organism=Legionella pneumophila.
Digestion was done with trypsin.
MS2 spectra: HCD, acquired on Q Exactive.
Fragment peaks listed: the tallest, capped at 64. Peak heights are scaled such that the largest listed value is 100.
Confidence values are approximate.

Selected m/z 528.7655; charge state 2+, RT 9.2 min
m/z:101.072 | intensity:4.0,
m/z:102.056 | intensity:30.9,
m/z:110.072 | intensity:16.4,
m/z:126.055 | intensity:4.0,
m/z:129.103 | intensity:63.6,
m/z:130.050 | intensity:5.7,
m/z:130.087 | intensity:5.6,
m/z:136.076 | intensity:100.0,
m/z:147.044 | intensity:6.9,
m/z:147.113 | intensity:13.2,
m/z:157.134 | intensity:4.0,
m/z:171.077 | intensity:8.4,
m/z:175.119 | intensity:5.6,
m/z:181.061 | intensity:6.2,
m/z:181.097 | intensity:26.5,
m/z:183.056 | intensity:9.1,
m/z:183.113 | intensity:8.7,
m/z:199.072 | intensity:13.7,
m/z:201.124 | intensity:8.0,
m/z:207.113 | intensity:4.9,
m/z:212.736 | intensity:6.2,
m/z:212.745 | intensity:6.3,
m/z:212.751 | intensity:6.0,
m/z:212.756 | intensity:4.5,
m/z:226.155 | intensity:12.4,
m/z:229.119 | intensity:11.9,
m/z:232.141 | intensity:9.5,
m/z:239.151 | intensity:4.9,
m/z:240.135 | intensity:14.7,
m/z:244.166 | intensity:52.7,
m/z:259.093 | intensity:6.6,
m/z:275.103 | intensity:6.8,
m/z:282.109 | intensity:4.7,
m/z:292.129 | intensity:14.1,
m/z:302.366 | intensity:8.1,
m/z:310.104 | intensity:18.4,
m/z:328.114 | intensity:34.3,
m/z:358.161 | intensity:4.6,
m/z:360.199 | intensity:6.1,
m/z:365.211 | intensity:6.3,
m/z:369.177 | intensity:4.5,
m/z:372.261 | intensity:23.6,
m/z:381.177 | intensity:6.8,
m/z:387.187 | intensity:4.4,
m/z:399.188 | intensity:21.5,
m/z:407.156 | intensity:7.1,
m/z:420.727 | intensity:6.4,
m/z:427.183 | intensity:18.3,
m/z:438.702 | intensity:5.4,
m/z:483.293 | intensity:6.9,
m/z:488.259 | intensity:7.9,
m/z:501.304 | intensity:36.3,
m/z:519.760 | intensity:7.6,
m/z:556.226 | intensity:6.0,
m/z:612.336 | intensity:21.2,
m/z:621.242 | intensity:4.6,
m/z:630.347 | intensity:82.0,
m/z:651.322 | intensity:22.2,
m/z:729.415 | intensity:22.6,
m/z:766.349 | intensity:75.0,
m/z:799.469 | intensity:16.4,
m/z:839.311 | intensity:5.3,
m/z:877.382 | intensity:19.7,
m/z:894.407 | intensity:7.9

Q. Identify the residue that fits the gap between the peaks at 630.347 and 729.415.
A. With a residue mass of 99.068, valine (V) matches the gap of 99.068.

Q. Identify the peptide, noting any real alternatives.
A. (-17.03)-QSEVEEKPK (confidence 99%)

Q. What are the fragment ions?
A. imm. Q = 101.072, imm. E = 102.056, y1-H2O = 129.103, y1-NH3 = 130.087, y1 = 147.113, a2 = 171.077, b2-H2O = 181.061, b2 = 199.072, y2-H2O = 226.155, y2 = 244.166, b3-H2O = 310.104, b3 = 328.114, EVE internal = 358.161, y6++ = 365.211, EEK-H2O internal = 369.177, y3 = 372.261, EEK internal = 387.187, a4 = 399.188, y7-H2O++ = 420.727, b4 = 427.183, y4-H2O = 483.293, y4 = 501.304, precursor-H2O++ = 519.760, b5 = 556.226, y5-H2O = 612.336, y5 = 630.347, y6 = 729.415

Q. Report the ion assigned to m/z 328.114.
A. m/z 328.114 is labelled b3, which refers to the first 3 residues (QSE), charge 1+.